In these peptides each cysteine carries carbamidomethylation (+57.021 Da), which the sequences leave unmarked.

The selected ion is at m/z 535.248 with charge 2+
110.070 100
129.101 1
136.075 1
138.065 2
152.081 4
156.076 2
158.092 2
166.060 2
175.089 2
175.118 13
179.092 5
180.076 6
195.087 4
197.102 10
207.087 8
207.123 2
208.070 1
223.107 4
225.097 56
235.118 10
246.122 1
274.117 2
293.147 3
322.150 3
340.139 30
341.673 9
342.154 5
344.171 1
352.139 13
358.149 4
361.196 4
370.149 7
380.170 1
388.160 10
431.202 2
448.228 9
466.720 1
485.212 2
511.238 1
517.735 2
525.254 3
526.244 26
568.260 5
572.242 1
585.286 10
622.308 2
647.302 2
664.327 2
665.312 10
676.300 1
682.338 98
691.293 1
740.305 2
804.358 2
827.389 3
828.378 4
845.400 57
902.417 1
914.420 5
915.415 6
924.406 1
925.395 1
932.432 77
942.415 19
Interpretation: HSYPHSWR, near certain
Elemental formula: C49H64N16O12
Calculated monoisotopic mass: 1068.4890 Da
Matched intensity: 82%
Cleavages seen: 7 of 7
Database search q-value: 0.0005
Protein match: Isoleucine--tRNA ligase (ileS, A5FM29)
Location: 451-458
Specificity: one end was not made by the enzyme
Residues the ladder does not order: none
Labelled peaks:
110.070 100 immonium H
129.101 1 none
136.075 1 immonium Y
138.065 2 none
152.081 4 none
156.076 2 none
158.092 2 y1-NH3
166.060 2 none
175.089 2 none
175.118 13 y1
179.092 5 none
180.076 6 none
195.087 4 none
197.102 10 a2
207.087 8 b2-H2O
207.123 2 internal PH-CO
208.070 1 none
223.107 4 none
225.097 56 b2
235.118 10 internal PH
246.122 1 internal SW-CO
274.117 2 internal SW
293.147 3 y4²⁺
322.150 3 internal PHS
340.139 30 none
341.673 9 y5²⁺
342.154 5 none
344.171 1 y2-NH3
352.139 13 none
358.149 4 none
361.196 4 y2
370.149 7 b3-H2O
380.170 1 none
388.160 10 b3
431.202 2 y3-NH3
448.228 9 y3
466.720 1 y7²⁺
485.212 2 b4
511.238 1 none
517.735 2 none
525.254 3 none
526.244 26 p-H2O²⁺
568.260 5 y4-NH3
572.242 1 none
585.286 10 y4
622.308 2 none
647.302 2 none
664.327 2 y5-H2O
665.312 10 y5-NH3
676.300 1 none
682.338 98 y5
691.293 1 b6-H2O
740.305 2 none
804.358 2 none
827.389 3 y6-H2O
828.378 4 y6-NH3
845.400 57 y6
902.417 1 none
914.420 5 y7-H2O
915.415 6 y7-NH3
924.406 1 none
925.395 1 none
932.432 77 y7
942.415 19 none

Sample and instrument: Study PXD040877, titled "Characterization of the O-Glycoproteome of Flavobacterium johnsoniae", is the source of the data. Organism: Flavobacterium johnsoniae UW101. Conditions of this sample: strain: UW101; material: soluble fraction; extract: SDS-PAGE gel bands, trypsin digest. The protein sample was treated with trypsin for digestion. The instrument used was Orbitrap Fusion Lumos.